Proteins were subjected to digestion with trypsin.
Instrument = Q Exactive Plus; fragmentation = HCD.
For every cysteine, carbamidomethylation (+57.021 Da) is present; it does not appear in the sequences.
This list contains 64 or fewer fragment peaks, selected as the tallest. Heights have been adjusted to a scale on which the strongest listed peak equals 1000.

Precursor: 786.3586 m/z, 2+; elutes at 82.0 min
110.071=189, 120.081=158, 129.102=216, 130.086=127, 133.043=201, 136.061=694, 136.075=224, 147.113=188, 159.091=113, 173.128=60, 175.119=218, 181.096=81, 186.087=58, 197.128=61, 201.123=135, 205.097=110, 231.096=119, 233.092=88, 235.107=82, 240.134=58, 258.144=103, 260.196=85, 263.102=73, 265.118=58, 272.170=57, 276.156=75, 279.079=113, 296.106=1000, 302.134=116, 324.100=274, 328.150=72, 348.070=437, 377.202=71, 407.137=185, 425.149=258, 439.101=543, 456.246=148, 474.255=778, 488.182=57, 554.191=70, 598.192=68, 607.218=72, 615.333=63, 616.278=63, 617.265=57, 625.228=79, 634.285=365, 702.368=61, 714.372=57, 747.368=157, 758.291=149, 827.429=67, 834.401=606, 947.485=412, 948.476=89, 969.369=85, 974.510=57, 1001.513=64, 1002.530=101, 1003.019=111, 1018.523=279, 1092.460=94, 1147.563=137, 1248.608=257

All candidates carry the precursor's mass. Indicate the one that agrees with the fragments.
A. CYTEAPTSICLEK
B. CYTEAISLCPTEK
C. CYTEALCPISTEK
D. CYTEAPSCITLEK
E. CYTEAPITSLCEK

B; CYTEAISLCPTEK. Matched b and y ions: 11 for A, 15 for B, 13 for C, 11 for D and 11 for E.

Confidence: near certain
Assignments: y1-H2O+ (129.102); y1-NH3+ (130.086); a1+ (133.043); Imm-Y (136.075); y1+ (147.113); internal-IS-CO (173.128); internal-IS (201.123); internal-TE (231.096); y2-H2O+ (258.144); internal-YT (265.118); y2+ (276.156); a2+ (296.106); internal-TEA (302.134); b2+ (324.100); internal-PTE (328.150); y3+ (377.202); b3-H2O+ (407.137); b3+ (425.149); y4-H2O+ (456.246); y4+ (474.255); internal-CPTE (488.182); b4+ (554.191); b5-H2O+ (607.218); y5-H2O+ (616.278); y5-NH3+ (617.265); b5+ (625.228); y5+ (634.285); y6+ (747.368); y7+ (834.401); y8+ (947.485); y9+ (1018.523); y10+ (1147.563); y11+ (1248.608)